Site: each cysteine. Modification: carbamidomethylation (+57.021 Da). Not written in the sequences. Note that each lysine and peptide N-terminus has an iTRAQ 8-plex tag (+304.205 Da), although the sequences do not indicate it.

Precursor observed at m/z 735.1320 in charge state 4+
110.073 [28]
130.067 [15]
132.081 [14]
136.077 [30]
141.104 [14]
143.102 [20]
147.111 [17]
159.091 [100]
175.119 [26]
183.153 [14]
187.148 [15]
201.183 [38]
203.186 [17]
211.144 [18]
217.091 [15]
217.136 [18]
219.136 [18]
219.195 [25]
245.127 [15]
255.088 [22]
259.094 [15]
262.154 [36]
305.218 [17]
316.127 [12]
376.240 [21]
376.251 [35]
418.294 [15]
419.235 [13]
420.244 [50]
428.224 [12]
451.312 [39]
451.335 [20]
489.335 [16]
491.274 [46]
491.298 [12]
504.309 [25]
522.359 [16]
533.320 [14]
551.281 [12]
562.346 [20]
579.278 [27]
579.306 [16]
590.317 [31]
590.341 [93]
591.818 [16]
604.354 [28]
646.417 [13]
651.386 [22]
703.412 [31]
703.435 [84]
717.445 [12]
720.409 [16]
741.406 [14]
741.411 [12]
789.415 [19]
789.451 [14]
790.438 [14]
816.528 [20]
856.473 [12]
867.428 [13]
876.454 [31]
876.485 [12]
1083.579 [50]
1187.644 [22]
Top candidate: DAVLLASQDMSEWPTLSPLPSYGR (90%)
Modified residues: only the fixed ones; Matched intensity: 37%; Backbone bonds with an ion: 10 of 23; Measured neutral mass: 2936.499 Da; Residues the ladder does not order: A6-W13, P14-L16, P18-L19, P20-G23
Fragment annotation:
110.073 [28] = n/a
130.067 [15] = n/a
132.081 [14] = n/a
136.077 [30] = imm(Y)
141.104 [14] = n/a
143.102 [20] = n/a
147.111 [17] = n/a
159.091 [100] = imm(W)
175.119 [26] = y(1)
183.153 [14] = n/a
187.148 [15] = n/a
201.183 [38] = n/a
203.186 [17] = n/a
211.144 [18] = n/a
217.091 [15] = n/a
217.136 [18] = n/a
219.136 [18] = n/a
219.195 [25] = n/a
245.127 [15] = n/a
255.088 [22] = n/a
259.094 [15] = n/a
262.154 [36] = n/a
305.218 [17] = n/a
316.127 [12] = n/a
376.240 [21] = n/a
376.251 [35] = n/a
418.294 [15] = n/a
419.235 [13] = n/a
420.244 [50] = b(1)
428.224 [12] = n/a
451.312 [39] = n/a
451.335 [20] = n/a
489.335 [16] = n/a
491.274 [46] = b(2)
491.298 [12] = n/a
504.309 [25] = n/a
522.359 [16] = n/a
533.320 [14] = n/a
551.281 [12] = n/a
562.346 [20] = a(3)
579.278 [27] = y(5)
579.306 [16] = n/a
590.317 [31] = n/a
590.341 [93] = b(3)
591.818 [16] = n/a
604.354 [28] = n/a
646.417 [13] = n/a
651.386 [22] = n/a
703.412 [31] = n/a
703.435 [84] = b(4)
717.445 [12] = n/a
720.409 [16] = n/a
741.406 [14] = n/a
741.411 [12] = n/a
789.415 [19] = y(7)
789.451 [14] = n/a
790.438 [14] = n/a
816.528 [20] = b(5)
856.473 [12] = n/a
867.428 [13] = n/a
876.454 [31] = y(8)
876.485 [12] = n/a
1083.579 [50] = n/a
1187.644 [22] = y(11)

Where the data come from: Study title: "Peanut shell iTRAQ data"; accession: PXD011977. The specimen is from Arachis hypogaea. Conditions of this sample: run type: fraction series; material: shell; extract: high-pH reversed-phase peptide fraction; itraq channels: mixed treatment conditions. Digest: trypsin. These spectra were measured on TripleTOF 5600.